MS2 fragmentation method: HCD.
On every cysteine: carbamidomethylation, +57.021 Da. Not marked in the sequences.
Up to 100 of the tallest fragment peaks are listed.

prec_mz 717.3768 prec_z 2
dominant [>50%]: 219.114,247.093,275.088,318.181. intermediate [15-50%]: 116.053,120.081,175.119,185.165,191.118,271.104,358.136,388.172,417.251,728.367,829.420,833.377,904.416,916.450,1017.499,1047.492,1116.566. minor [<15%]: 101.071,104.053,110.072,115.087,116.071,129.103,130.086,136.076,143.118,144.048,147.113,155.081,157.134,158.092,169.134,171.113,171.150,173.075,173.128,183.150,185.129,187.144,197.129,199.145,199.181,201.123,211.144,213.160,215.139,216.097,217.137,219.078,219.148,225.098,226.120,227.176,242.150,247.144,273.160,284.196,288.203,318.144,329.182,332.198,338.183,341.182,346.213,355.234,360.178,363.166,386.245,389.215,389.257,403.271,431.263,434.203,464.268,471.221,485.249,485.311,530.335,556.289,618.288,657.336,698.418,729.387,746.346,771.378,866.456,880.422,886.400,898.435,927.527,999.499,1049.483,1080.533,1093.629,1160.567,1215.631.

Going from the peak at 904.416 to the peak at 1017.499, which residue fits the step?
It works out to 113.083, which fits leucine or isoleucine (L/I) (residue mass 113.084).

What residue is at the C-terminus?
Aspartate, written D.

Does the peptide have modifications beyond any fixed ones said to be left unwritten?
No modification to report.

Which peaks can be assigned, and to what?
y2 +HD 271.104, y3 +S 358.136, y4 +L 471.221, y5 +F 618.288, y6 +Q 746.346, y7 +S 833.377, y8 +A 904.416, y9 +L 1017.499, y10 +V 1116.566, y11 +V 1215.631, b2 +AF 219.114, b3 +V 318.181, b4 +V 417.251, b5 +L 530.335, y8-18 886.400, a2 191.118, a4 389.257, LA-28 internal 157.134, VV-28 internal 171.150, LS-28 internal 173.128, LA internal 185.129, VL-28 internal 185.165, VV internal 199.145, LS internal 201.123, VL internal 213.160, SQ internal 216.097, FV-28 internal 219.148, SH internal 225.098, FV internal 247.144, VLA internal 284.196, LSH internal 338.183, FVV internal 346.213, SQF internal 363.166, QFL internal 389.215, ASQF internal 434.203, FLSH internal 485.249, imm Q 101.071, imm H 110.072, imm F 120.081

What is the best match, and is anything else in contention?
AFVVLASQFLSHD (very strong)

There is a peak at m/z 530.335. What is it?
That peak, m/z 530.335, is b5: the first 5 residues (AFVVL), charge 1+.